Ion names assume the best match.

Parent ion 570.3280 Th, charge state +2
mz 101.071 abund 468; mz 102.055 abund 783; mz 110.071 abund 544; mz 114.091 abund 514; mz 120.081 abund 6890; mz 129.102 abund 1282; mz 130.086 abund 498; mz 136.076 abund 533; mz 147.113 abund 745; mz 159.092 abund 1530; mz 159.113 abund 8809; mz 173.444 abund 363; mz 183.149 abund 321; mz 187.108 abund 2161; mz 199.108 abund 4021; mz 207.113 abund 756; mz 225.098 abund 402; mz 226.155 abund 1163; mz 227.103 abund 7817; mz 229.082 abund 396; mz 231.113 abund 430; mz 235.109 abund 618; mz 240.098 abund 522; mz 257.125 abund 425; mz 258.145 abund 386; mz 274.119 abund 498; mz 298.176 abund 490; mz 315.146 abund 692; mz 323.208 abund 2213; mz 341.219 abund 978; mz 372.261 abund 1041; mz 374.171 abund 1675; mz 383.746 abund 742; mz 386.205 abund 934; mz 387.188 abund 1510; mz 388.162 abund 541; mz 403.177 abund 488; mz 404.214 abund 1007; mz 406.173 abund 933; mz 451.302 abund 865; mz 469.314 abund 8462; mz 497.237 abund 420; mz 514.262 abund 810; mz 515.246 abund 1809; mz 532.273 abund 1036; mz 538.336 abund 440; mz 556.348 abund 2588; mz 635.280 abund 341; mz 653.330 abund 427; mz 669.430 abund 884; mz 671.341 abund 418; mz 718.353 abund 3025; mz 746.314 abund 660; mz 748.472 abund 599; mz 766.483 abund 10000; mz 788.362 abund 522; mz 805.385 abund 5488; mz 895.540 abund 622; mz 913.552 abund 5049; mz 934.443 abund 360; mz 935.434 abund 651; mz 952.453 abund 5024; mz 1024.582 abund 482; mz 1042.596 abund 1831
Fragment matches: Imm-E at 102.06, Imm-F at 120.08, y1-18 at 129.10, y1-17 at 130.09, y1 at 147.11, a2 at 199.11, internal-PK at 226.16, b2 at 227.10, internal-PLS at 298.18, internal-PPK at 323.21, y3 at 372.26, b3 at 374.17, y7(2+) at 383.75, y4-18 at 451.30, y4 at 469.31, y5-18 at 538.34, y5 at 556.35, b6-18 at 653.33, y6 at 669.43, b6 at 671.34, y7-18 at 748.47, y7 at 766.48, y8-18 at 895.54, y8 at 913.55, y9-18 at 1024.58, y9 at 1042.60
Candidates:
1) PEFPLSPPKK, 0.99
Calculated monoisotopic mass: 1138.6386 Da
Precursor error: +2.5 ppm
Source protein: Stathmin (STMN1, P16949)
Position in protein: 33-42
Organism: Homo sapiens
Precursor neutral mass: 1138.641 Da
Likely also present: SVFSWQQEK (2+, m/z 569.78): b2 at 187.11, y3 at 404.21, y4 at 532.27, y5 at 718.35, y6 at 805.39, y7 at 952.45

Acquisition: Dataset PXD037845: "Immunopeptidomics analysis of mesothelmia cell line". The specimen is from Homo sapiens. Cryomilled cells lysed in IGEPAL buffer; HLA-I complexes captured with W6/32 antibody, eluted with 10% acetic acid, RP-HPLC fractionated into 48 fractions concatenated to 10; nanoLC C18 Orbitrap Fusion DDA, HCD, no enzyme. Digestion: none; peptides measured without protease treatment. What were the spectra measured on? Orbitrap Fusion.